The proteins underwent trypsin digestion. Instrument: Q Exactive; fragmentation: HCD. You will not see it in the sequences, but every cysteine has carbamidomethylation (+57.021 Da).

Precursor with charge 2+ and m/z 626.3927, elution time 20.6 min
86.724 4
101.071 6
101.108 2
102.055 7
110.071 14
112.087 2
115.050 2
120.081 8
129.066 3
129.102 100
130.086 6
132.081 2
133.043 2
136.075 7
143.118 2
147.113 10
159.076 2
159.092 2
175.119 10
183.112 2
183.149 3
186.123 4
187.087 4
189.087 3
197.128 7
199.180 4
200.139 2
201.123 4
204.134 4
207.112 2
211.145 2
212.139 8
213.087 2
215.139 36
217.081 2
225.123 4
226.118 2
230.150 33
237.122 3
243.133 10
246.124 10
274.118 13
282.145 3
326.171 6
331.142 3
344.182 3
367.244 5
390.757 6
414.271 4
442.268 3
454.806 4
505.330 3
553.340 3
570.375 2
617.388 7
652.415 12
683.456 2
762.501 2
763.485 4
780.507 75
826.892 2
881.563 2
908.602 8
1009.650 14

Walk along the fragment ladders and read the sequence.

Precursor m/z 626.3927 at 2+ works out to 1250.771 Da neutral mass.

The y ladder begins at 19.018 (water plus a proton) and is read from the C-terminus:
y1 147.113: +128.095 = K
y2 204.134: +57.021 = G
y4 414.271: +210.137 = a gap that may be L/I + P (this step gives no order)
y5 570.375: +156.104 = R
y6 683.456: +113.081 = L/I
y7 780.507: +97.051 = P
y8 908.602: +128.095 = K
y9 1009.650: +101.048 = T
The whole peptide (MH+) lies 242.13 above the last y ion, matching a gap that may be E + L/I, or K + N (this step gives no order)

b series read N-terminus first; origin at a proton (1.007):
b2 243.133: +242.126 = a gap that may be E + L/I, or K + N (this step gives no order)
b3 344.182: +101.049 = T

Combined: <242.126>TKPLR<210.137>GK. These steps give only the mass of each gap. Read L as L or I.

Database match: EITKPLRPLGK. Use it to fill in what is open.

The gap of 242.126 is EI, calculated 242.127.
The gap of 210.137 is PL, calculated 210.137.
The peptide's calculated mass is 1250.771 Da.

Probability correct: 99%
Peaks accounted for: 147.113 (y1); 204.134 (y2); 414.271 (y4); 570.375 (y5); 683.456 (y6); 780.507 (y7); 390.757 (y7(2+)); 908.602 (y8); 454.806 (y8(2+)); 1009.650 (y9); 505.330 (y9(2+)); 243.133 (b2); 344.182 (b3); 553.340 (b10(2+)); 129.102 (y1-H2O); 130.086 (y1-NH3); 186.123 (y2-H2O); 763.485 (y7-NH3); 225.123 (b2-H2O); 326.171 (b3-H2O); 102.055 (a1); 215.139 (a2); 617.388 (precursor-H2O(2+)); 183.149 (int PL-CO); 211.145 (int PL); 212.139 (int TK-H2O); 230.150 (int TK); 367.244 (int PLR); 101.108 (immonium K); 112.087 (immonium R-NH3)